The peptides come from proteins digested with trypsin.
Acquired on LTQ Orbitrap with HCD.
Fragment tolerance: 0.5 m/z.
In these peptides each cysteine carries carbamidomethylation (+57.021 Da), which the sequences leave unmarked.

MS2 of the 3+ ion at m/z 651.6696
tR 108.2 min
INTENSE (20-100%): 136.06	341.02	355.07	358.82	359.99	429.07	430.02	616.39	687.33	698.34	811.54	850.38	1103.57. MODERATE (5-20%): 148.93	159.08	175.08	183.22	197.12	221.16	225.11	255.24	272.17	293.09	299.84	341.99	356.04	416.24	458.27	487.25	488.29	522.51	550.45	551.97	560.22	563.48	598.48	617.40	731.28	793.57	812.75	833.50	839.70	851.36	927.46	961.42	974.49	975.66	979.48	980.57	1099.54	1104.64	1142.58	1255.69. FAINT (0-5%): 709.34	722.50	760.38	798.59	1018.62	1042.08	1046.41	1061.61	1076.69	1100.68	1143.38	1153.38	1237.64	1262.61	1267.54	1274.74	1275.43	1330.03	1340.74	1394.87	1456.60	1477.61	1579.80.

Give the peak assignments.
m/z 175.08: y(1)
m/z 272.17: y(2)
m/z 458.27: y(3)
m/z 616.39: y(5)
m/z 687.33: y(6)
m/z 850.38: y(7)
m/z 979.48: y(8)
m/z 1142.58: y(9)
m/z 1255.69: y(10)
m/z 293.09: b(5) 2+
m/z 698.34: b(6)
m/z 811.54: b(7)
m/z 974.49: b(8)
m/z 1103.57: b(9)
m/z 255.24: y(2)-NH3
m/z 961.42: y(8)-H2O
m/z 1237.64: y(10)-H2O
m/z 225.11: b(2)-NH3
m/z 793.57: b(7)-H2O
m/z 136.06: Imm-Y
m/z 159.08: Imm-W
m/z 617.40: y(5) isotope
m/z 851.36: y(7) isotope
m/z 975.66: b(8) isotope
m/z 980.57: y(8) isotope
m/z 1104.64: b(9) isotope

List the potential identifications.
KLMDPLLYEYAGTWPR
Confidence in the match: 0.99

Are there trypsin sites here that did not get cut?
1, namely after K1.

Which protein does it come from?
Vitellogenin 5 precursor (vtg5, A0A8M1N6R0), residues 71 to 86.

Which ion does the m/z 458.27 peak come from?
The ion y(3) gives the peak at m/z 458.27; it corresponds to the last 3 residues (WPR), charge 1+.